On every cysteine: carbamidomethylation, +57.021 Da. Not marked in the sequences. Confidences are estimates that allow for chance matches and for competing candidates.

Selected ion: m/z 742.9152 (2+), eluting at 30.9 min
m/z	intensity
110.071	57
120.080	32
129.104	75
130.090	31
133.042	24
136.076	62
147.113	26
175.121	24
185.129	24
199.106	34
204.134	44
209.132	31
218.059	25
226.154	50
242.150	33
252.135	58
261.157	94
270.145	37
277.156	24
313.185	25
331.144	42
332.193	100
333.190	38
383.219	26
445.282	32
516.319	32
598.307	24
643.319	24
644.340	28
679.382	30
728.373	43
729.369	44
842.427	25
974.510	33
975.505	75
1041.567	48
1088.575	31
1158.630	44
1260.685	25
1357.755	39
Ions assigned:
y1 +K	147.113
y2 +G	204.134
y3 +G	261.157
y4 +A	332.193
y5 +I	445.282
y6 +A	516.319
y10	974.510
y12 +AL	1158.630
b2 +KP	226.154
b7	728.373
y1-H2O	129.104
b2-NH3	209.132
internal ALG	242.150
internal PTA-H2O	252.135
internal PTA	270.145
internal IQA	313.185
internal LGC	331.144
C(cam) immonium	133.042
Match: KPTALGCIQAIAGGK 99%
Calculated monoisotopic mass: 1483.8181 Da; Mass error: -1.5 ppm; Intensity explained: 52%; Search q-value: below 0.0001; Protein match: Lactotransferrin (LTF, G1TFW8); Species: Oryctolagus cuniculus; Residues the ladder does not order: K1-P2, A4-L5, G6-C7, I8-Q9

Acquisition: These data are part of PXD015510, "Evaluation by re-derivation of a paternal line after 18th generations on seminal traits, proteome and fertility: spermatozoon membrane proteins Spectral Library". The sample was prepared from Oryctolagus cuniculus cuniculus. Peptides were produced with trypsin as the protease. Mass spectrometer used: TripleTOF 5600.